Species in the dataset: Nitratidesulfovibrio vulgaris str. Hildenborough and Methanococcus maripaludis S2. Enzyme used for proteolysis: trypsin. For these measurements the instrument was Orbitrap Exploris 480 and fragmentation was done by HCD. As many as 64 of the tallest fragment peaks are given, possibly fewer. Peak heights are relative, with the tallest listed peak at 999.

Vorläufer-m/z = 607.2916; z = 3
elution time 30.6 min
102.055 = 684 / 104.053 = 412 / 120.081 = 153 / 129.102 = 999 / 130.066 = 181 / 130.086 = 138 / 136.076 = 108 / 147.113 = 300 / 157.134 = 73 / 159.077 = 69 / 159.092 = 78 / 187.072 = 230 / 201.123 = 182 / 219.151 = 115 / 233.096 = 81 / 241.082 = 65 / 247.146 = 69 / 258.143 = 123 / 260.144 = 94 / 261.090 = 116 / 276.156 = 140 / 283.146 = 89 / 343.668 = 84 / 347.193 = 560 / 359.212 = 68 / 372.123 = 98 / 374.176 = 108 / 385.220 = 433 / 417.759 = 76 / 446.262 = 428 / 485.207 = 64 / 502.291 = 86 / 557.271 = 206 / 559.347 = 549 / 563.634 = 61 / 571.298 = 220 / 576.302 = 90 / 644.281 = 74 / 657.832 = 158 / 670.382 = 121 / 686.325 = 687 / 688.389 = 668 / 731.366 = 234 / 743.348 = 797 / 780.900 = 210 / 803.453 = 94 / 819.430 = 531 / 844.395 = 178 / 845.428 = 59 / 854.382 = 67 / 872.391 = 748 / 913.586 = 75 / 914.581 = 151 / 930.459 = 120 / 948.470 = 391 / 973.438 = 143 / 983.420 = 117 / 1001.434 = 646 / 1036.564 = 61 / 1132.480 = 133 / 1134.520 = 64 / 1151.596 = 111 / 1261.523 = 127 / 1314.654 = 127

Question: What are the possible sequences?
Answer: RIDWDGEEMELVAEK
Estimated confidence: 99%
Runners-up: none

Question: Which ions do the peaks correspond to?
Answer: 147.113 [y1] | 276.156 [y2] | 347.193 [y3] | 446.262 [y4] | 559.347 [y5] | 688.389 [y6] | 819.430 [y7] | 948.470 [y8] | 385.220 [b3] | 571.298 [b4] | 686.325 [b5] | 343.668 [b5^2] | 743.348 [b6] | 872.391 [b7] | 1001.434 [b8] | 1132.480 [b9] | 1261.523 [b10] | 129.102 [y1-18] | 130.086 [y1-17] | 258.143 [y2-18] | 670.382 [y6-18] | 930.459 [y8-18] | 854.382 [b7-18] | 983.420 [b8-18] | 844.395 [a7] | 973.438 [a8] | 159.077 [internal GE-28] | 187.072 [internal GE] | 233.096 [internal EM-28] | 261.090 [internal EM] | 374.176 [internal MEL] | 102.055 [Imm-E] | 104.053 [Imm-M] | 159.092 [Imm-W]
Probably co-isolated: MKVFYDSDFKLDALK [z=3] - 260.144 [b2] | 359.212 [b3] | 1036.564 [y9] | 1151.596 [y10] | 1314.654 [y11]